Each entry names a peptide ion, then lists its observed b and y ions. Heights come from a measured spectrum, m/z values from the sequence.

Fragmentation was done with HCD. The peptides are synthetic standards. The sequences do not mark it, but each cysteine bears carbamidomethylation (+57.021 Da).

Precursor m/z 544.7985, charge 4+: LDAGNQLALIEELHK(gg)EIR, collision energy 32
175.119	9	y1
229.118	12	b2
288.203	7	y2
357.177	5	b4
398.725	9	y5^2+
417.246	8	y3
427.570	2	y9^3+
455.267	7	y6^2+
471.220	8	b5
519.788	9	y7^2+
584.309	43	y8^2+
599.278	43	b6
640.852	67	y9^2+
659.383	20	y4
697.394	70	y10^2+
712.362	7	b7
732.912	100	y11^2+
783.400	6	b8
789.454	14	y12^2+
796.442	31	y5
909.526	11	y6
910.505	5	y14^2+
939.016	3	y15^2+
1038.569	10	y7
1167.612	19	y8
1280.696	3	y9

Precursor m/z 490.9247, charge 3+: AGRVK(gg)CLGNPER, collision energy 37
129.066	2	b2
175.119	36	y1
201.111	12	y3^2+
285.167	17	b3
304.162	8	y2
313.690	4	b5^2+
384.235	8	b4
393.706	7	b6^2+
401.214	67	y3
450.248	2	b7^2+
478.758	1	b8^2+
515.257	21	y4
572.279	100	y5
626.373	13	b5
671.854	4	y10^2+
685.363	28	y6
700.365	7	y11^2+
786.404	8	b6
845.393	16	y7
899.488	2	b7
956.509	6	b8
1070.552	2	b9

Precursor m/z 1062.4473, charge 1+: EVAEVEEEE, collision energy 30
148.060	13	y1
229.118	55	b2
277.103	7	y2
300.155	62	b3
406.146	5	y3
429.198	100	b4
528.266	28	b5
535.188	4	y4
657.309	16	b6
786.352	10	b7

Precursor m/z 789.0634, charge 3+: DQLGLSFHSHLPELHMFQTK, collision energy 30
147.113	10	y1
244.093	100	b2
248.160	10	y2
357.177	10	b3
376.219	4	y3
396.197	3	y6^2+
414.198	10	b4
452.739	3	y7^2+
523.287	15	y4
561.770	3	b10^2+
565.787	27	y9^2+
654.328	14	y5
731.360	3	b13^2+
734.374	4	y12^2+
791.387	14	y6
802.904	9	y13^2+
856.431	3	b15^2+
876.438	10	y14^2+
904.471	9	y7
919.954	22	y15^2+
976.496	10	y16^2+
985.474	4	b9
1005.007	51	y17^2+
1033.514	8	y8
1061.549	32	y18^2+
1122.533	3	b10
1130.566	53	y9
1235.617	8	b11
1243.650	8	y10
1380.709	4	y11

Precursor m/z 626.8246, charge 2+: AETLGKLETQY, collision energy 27
182.081	58	y1
201.087	100	b2
302.135	68	b3
310.140	16	y2
411.187	14	y3
415.219	9	b4
421.735	2	b8^2+
472.240	9	b5
476.261	2	y8^2+
526.785	6	y9^2+
536.288	3	b10^2+
540.230	2	y4
600.335	11	b6
653.314	5	y5
713.419	13	b7
781.409	9	y6
838.430	98	y7
842.462	33	b8
943.509	22	b9
951.515	34	y8
1052.562	50	y9
1071.568	21	b10

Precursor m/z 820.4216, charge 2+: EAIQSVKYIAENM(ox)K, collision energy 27
201.087	67	b2
294.148	33	y2
314.171	33	b3
408.191	67	y3
608.271	100	y5
663.840	67	y11^2+
720.382	100	y12^2+
721.355	33	y6
884.418	100	y7
919.488	33	b8
1012.513	100	y8
1032.572	67	b9
1111.582	33	y9
1198.614	100	y10
1232.652	33	b11

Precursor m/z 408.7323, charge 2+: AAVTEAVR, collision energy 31
143.081	21	b2
175.119	13	y1
242.150	6	b3
274.187	3	y2
288.161	3	y5^2+
337.695	2	y6^2+
345.224	18	y3
373.214	6	y7^2+
474.267	34	y4
575.315	100	y5
674.383	46	y6
745.420	8	y7

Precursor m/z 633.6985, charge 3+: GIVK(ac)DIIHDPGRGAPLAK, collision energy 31
147.113	18	y1
171.113	17	b2
218.150	10	y2
270.181	15	b3
428.287	6	y4
433.764	100	y9^2+
440.287	4	b4
491.277	5	y10^2+
555.314	5	b5
556.345	2	y6
559.807	21	y11^2+
616.349	19	y12^2+
668.398	6	b6
672.891	13	y13^2+
730.404	55	y14^2+
736.404	9	b14^2+
781.482	2	b7
815.457	59	y15^2+
841.473	10	b16^2+
864.991	40	y16^2+
866.521	41	y9
876.991	9	b17^2+
981.548	8	y10
1033.568	26	b9
1118.607	7	y11

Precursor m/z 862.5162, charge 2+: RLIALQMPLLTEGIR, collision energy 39
175.119	100	y1
345.224	48	y3
474.267	4	y4
567.398	9	b5
695.456	39	b6
826.497	39	b7
898.536	48	y8
1029.576	26	y9
1036.634	35	b9
1149.718	4	b10
1157.635	26	y10
1270.719	22	y11
1341.756	13	y12
1379.808	4	b12
1436.829	9	b13
1454.840	17	y13
1567.924	17	y14

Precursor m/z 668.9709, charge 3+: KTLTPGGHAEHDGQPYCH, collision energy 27
156.077	33	y1
230.150	8	b2
316.107	16	y2
343.234	4	b3
396.722	3	b8^2+
432.240	4	b9^2+
444.282	13	b4
479.171	1	y3
496.762	6	b10^2+
507.198	14	y8^2+
565.291	9	b11^2+
571.720	2	y9^2+
576.224	29	y4
607.238	6	y10^2+
622.805	15	b12^2+
651.315	2	b13^2+
675.768	2	y11^2+
704.282	1	y5
715.345	28	b14^2+
732.789	4	y13^2+
761.304	14	y6
763.871	2	b15^2+
781.315	100	y14^2+
792.436	2	b8
831.839	30	y15^2+
845.403	12	b16^2+
863.473	2	b9
876.331	8	y7
888.381	33	y16^2+
925.418	25	b17^2+
938.905	54	y17^2+
992.516	4	b10
1013.389	5	y8
1142.432	2	y9
1213.469	2	y10